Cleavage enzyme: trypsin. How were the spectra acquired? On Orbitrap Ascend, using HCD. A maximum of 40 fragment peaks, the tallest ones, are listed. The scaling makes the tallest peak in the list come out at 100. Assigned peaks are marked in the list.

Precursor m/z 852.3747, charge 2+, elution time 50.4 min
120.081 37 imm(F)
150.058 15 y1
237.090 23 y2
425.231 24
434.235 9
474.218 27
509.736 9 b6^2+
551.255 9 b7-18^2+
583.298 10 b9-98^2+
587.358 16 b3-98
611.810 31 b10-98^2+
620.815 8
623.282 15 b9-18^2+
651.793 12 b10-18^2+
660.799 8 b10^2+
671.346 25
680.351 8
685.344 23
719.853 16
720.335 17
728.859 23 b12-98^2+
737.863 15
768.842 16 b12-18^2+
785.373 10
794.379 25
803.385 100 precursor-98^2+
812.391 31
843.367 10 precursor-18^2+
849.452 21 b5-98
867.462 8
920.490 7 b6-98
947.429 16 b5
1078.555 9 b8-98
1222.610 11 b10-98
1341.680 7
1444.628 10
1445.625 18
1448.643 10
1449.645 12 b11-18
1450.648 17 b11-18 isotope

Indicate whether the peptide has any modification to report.
Yes; a TMTpro tag on the N-terminus and phosphorylation on S3.

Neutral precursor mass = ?
Using (m/z − 1.00728) × 2, the mass is 1702.735 Da.

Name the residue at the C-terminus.
M = methionine.

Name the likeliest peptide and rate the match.
[+304.2071]-RGS[+79.9663]FDATGSGFSM
Conf.: secure